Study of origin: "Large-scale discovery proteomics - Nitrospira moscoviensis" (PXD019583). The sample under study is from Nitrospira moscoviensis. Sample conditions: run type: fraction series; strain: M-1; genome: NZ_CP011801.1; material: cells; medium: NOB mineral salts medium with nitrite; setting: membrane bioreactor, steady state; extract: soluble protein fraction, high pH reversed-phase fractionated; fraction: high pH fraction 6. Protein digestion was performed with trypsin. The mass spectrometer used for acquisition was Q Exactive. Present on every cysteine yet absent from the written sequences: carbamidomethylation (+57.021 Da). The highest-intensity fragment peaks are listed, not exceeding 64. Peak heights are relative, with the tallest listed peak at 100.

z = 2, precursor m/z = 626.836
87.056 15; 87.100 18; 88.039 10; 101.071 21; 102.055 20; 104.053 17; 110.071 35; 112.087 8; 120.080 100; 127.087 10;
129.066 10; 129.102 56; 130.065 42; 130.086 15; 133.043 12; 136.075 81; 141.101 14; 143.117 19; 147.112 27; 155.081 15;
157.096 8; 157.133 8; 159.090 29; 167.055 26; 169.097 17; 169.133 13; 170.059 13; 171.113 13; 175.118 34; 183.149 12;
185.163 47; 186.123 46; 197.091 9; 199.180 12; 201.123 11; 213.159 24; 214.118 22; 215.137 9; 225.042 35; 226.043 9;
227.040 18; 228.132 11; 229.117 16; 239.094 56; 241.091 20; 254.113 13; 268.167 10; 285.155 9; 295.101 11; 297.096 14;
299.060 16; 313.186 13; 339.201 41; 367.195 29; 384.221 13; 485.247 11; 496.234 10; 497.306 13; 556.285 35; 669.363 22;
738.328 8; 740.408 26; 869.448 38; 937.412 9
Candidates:
  VNGIEAIAYFR [0.99]
Mods: none
Monoisotopic mass: 1251.6612 Da
Explained intensity: 39%
Bonds covered: 7 of 10
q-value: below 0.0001
Taxon: Nitrospira moscoviensis
Observed mass: 1251.657 Da
Fragment annotation:
| m/z | ion |
|---|---|
| 87.056 | immonium N |
| 102.055 | immonium E |
| 112.087 | immonium R-NH3 |
| 120.080 | immonium F |
| 136.075 | immonium Y |
| 175.118 | y1 |
| 186.123 | a2 |
| 197.091 | b2-NH3 |
| 214.118 | b2 |
| 254.113 | b3-NH3 |
| 285.155 | int NGI |
| 367.195 | b4-NH3 |
| 384.221 | b4 |
| 485.247 | y3 |
| 496.234 | b5-NH3 |
| 556.285 | y4 |
| 669.363 | y5 |
| 740.408 | y6 |
| 869.448 | y7 |